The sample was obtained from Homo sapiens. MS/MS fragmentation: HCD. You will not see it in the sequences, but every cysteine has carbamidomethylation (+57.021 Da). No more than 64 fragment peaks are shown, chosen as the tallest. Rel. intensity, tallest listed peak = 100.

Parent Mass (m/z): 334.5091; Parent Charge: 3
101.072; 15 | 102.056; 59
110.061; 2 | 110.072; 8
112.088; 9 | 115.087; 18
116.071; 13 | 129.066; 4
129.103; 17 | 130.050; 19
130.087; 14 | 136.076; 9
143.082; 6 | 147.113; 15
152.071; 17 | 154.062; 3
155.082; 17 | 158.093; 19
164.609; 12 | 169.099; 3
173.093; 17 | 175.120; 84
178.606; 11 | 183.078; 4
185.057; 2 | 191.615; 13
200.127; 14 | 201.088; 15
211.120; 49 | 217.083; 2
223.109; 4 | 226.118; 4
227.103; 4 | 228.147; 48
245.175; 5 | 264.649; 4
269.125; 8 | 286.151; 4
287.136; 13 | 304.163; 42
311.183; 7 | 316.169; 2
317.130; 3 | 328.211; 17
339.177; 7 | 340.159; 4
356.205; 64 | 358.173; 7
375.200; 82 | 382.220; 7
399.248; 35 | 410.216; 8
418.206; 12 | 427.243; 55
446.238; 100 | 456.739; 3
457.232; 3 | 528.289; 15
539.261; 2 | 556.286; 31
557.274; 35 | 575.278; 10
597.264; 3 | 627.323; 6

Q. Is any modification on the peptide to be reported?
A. Modifications to report: none.

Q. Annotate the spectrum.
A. 175.120 = y1 | 304.163 = y2 | 375.200 = y3 | 446.238 = y4 | 575.278 = y5 | 228.147 = b2 | 356.205 = b3 | 178.606 = b3++ | 427.243 = b4 | 556.286 = b5 | 627.323 = b6 | 158.093 = y1-NH3 | 286.151 = y2-H2O | 287.136 = y2-NH3 | 358.173 = y3-NH3 | 557.274 = y5-H2O | 456.739 = y8-H2O++ | 457.232 = y8-NH3++ | 211.120 = b2-NH3 | 339.177 = b3-NH3 | 410.216 = b4-NH3 | 539.261 = b5-NH3 | 328.211 = a3 | 399.248 = a4 | 528.289 = a5 | 115.087 = internal-AA-CO | 143.082 = internal-AA | 173.093 = internal-AE-CO | 183.078 = internal-AE-H2O | 201.088 = internal-AE | 101.072 = imm Q | 102.056 = imm E | 112.088 = imm R-NH3

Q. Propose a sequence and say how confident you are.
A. ARQAEAAER (0.99)

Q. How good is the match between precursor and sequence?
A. That is an error of +0.5 ppm, since the calculated m/z is 334.5089.

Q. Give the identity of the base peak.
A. The peak at m/z 446.238 is y4: the last 4 residues (AAER), charge 1+.